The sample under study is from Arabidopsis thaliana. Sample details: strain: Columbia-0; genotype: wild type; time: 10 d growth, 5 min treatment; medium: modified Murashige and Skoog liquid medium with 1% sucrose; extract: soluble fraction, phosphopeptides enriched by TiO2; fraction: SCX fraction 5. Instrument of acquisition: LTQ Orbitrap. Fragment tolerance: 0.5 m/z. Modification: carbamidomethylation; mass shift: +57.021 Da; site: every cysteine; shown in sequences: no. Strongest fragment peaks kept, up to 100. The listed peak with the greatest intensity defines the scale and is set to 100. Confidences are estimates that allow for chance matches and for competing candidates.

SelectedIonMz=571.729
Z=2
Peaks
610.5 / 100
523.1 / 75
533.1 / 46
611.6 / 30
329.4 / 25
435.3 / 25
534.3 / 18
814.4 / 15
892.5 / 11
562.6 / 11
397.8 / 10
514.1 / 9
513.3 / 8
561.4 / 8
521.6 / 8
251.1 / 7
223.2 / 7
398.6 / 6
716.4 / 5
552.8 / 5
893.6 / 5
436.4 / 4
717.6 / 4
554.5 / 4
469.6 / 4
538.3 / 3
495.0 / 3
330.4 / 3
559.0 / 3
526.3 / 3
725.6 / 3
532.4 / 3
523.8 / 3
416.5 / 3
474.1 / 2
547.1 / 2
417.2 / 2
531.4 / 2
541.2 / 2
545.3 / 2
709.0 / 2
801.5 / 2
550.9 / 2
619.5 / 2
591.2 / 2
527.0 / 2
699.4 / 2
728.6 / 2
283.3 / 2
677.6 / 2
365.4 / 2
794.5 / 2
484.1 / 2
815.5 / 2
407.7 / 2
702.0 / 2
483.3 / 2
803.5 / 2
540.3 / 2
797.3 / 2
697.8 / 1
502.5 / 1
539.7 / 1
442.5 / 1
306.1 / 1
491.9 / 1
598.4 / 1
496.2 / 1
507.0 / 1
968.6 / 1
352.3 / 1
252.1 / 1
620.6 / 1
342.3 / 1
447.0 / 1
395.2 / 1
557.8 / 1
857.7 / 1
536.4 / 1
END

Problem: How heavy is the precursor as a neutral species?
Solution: 1141.443 Da, calculated as (m/z − 1.00728) × 2.

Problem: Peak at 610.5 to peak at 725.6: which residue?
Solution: That is a gap of 115.1, so it matches aspartate (D) (residue mass 115.0).

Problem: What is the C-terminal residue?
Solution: R, arginine.

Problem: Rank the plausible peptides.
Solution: SYS(ph)DPPSPGR
Confidence: 0.99
Could also be: nothing close

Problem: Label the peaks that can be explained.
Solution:
223.2  a2
251.1  b2
329.4  y3
397.8  y8-H3PO4++
416.5  y4
435.3  b4-H3PO4
436.4  b4-H3PO4 13C
513.3  y5
523.1  prec-H3PO4++
532.4  b5-H3PO4
533.1  b4
534.3  b4 13C
562.6  prec-H2O++
610.5  y6
611.6  y6 13C
716.4  b7-H3PO4
725.6  y7
794.5  y8-H3PO4
814.4  b7
815.5  b7 13C
892.5  y8
893.6  y8 13C

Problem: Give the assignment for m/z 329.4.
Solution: Ion y3 is the peak at m/z 329.4: the last 3 residues (PGR), charge 1+.

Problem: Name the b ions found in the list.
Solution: b2, b4 and b7.